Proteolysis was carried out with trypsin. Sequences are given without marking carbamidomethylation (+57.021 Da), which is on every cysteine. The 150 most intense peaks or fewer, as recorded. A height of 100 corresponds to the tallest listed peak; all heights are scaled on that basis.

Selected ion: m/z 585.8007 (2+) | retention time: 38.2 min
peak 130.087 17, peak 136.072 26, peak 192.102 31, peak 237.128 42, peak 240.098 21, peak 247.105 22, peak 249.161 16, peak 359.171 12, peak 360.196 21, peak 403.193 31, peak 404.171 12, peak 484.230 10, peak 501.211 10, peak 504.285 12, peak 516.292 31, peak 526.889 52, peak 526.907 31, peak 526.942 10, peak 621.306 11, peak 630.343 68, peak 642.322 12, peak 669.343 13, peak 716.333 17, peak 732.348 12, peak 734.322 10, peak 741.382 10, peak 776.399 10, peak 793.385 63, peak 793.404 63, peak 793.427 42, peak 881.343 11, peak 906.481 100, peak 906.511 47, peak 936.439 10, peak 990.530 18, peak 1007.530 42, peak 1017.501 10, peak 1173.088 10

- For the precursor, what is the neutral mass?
  1169.587 Da, from (m/z − 1.00728) × 2.

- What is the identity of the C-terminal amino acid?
  Arginine (R).

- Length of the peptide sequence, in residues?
  Its length is 9 residues.

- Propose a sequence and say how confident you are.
  YTIYNINNR, 99%

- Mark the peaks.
  237.128  a2+
247.105  b2-H2O+
360.196  b3-H2O+
504.285  internal IYNI
516.292  y4+
630.343  y5+
793.404  y6+
906.481  y7+
1007.530  y8+

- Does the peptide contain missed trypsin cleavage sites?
  No, none.

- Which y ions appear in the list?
  y4, y5, y6, y7 and y8.

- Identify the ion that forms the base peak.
  m/z 906.481 is identified as y7+, representing the last 7 residues (IYNINNR), charge 1+.